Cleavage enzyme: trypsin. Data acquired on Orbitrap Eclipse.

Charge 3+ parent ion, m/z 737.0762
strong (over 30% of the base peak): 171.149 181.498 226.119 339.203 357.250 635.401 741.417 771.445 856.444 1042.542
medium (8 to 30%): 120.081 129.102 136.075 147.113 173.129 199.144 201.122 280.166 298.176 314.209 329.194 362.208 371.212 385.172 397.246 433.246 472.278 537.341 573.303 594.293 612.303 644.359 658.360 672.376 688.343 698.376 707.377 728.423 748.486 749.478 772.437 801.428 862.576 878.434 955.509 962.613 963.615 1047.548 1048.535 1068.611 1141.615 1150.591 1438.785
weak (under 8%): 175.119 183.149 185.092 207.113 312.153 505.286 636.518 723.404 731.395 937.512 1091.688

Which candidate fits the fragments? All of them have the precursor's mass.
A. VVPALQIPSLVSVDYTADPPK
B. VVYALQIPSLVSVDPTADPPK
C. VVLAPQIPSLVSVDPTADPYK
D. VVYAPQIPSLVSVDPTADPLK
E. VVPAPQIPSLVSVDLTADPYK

VVYAPQIPSLVSVDPTADPLK, option D.

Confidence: secure
Peaks accounted for: 129.102 -> y1-H2O | 136.075 -> imm. Y | 147.113 -> y1 | 171.149 -> a2 | 173.129 -> internal SL-CO | 185.092 -> internal PS | 199.144 -> b2 | 201.122 -> internal SL | 226.119 -> internal PQ | 280.166 -> internal IPS-H2O | 298.176 -> internal IPS | 339.203 -> internal PQI | 357.250 -> y3 | 362.208 -> b3 | 371.212 -> y7++ | 385.172 -> internal DPTA | 397.246 -> internal PSLV | 433.246 -> b4 | 472.278 -> y4 | 644.359 -> y6 | 658.360 -> b6 | 723.404 -> y7-H2O | 731.395 -> prec-NH3+++ | 741.417 -> y7 | 771.445 -> b7 | 856.444 -> y8 | 937.512 -> b9-H2O | 1042.542 -> y10 | 1068.611 -> b10 | 1141.615 -> y11 | 1438.785 -> y14